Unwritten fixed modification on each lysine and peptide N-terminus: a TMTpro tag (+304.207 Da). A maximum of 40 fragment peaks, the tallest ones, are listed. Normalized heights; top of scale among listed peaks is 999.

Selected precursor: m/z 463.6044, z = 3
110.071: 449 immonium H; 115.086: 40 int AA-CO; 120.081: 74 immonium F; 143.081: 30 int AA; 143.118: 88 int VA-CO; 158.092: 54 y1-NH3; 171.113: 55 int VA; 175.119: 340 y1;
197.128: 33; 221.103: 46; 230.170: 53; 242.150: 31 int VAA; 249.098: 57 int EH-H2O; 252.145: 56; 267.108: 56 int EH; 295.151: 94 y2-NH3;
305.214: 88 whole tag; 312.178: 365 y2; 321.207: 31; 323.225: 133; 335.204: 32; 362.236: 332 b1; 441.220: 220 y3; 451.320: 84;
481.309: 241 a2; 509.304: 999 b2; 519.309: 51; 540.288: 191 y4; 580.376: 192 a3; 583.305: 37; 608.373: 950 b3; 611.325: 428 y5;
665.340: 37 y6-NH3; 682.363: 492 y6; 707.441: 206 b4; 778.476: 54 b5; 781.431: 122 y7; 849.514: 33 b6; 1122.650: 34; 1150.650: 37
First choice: GFVVAAVEHR (almost certain, 99%)
Mods: only the fixed ones
Chemical formula: C57[13C]7H102N16[15N]2O16
Monoisotopic mass: 1387.7897 Da
Mass error: +1.2 ppm
Explained intensity: 91%
Cleavages seen: 9 of 9
From protein: Platelet-activating factor acetylhydrolase 2, cytoplasmic (Pafah2, Q8VDG7)
Location: 127-136
Measured neutral mass: 1387.791 Da

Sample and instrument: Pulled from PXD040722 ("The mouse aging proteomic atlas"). This sample is of Mus musculus origin. Conditions of this sample: strain: C57BL/6J; genotype: wild type; mixed in run: ages 6, 15, 24 and 30 months. Cleavage enzyme: trypsin. Which instrument? Orbitrap Fusion Lumos.